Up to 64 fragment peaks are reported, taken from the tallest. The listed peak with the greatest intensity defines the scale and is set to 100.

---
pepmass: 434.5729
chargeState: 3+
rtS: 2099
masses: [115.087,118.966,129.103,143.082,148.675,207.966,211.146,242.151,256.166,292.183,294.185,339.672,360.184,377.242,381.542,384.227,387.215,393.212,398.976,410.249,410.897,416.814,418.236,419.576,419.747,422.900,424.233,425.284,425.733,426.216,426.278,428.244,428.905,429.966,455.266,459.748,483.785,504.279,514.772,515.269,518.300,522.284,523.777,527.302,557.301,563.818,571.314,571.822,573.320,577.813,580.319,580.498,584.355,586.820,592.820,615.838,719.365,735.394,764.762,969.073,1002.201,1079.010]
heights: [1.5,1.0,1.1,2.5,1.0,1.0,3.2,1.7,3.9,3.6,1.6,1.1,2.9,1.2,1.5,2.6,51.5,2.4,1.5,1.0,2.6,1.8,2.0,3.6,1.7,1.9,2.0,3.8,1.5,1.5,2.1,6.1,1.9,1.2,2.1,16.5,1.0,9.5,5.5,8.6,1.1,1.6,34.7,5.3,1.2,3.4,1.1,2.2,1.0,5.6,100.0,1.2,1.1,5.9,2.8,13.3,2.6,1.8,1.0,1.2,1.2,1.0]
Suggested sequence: AALQAKSDEKAAV (confident)
Modified residues: none; Mass error: -1.4 ppm; Protein: Large ribosomal subunit protein uL4 (RPL4, P36578); Protein positions: 359-371; Taxon: Homo sapiens; Neutral mass: 1300.697 Da; Order not shown by the fragments: S7-D8, E9-A11
What each peak is:
| m/z | ion |
|---|---|
| 115.087 | a2 |
| 143.082 | b2 |
| 242.151 | y3-H2O |
| 256.166 | b3 |
| 292.183 | b6^2+ |
| 360.184 | y7^2+ |
| 384.227 | b4 |
| 387.215 | y11^3+ |
| 393.212 | b8^2+ |
| 410.897 | y12^3+ |
| 424.233 | y8^2+ |
| 428.905 | parent-NH3^3+ |
| 455.266 | b5 |
| 459.748 | y9^2+ |
| 514.772 | y10-H2O^2+ |
| 515.269 | y10-NH3^2+ |
| 523.777 | y10^2+ |
| 557.301 | b11^2+ |
| 571.314 | y11-H2O^2+ |
| 580.319 | y11^2+ |
| 592.820 | b12^2+ |
| 615.838 | y12^2+ |
| 719.365 | y7 |

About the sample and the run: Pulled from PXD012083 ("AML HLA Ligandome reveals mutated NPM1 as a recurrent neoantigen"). Organism: Homo sapiens. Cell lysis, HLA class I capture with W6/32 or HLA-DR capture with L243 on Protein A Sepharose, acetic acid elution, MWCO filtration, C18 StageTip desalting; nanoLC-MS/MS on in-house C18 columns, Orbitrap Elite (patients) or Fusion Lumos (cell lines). No protease step here; the peptides were measured undigested. Method used for fragmentation: CID.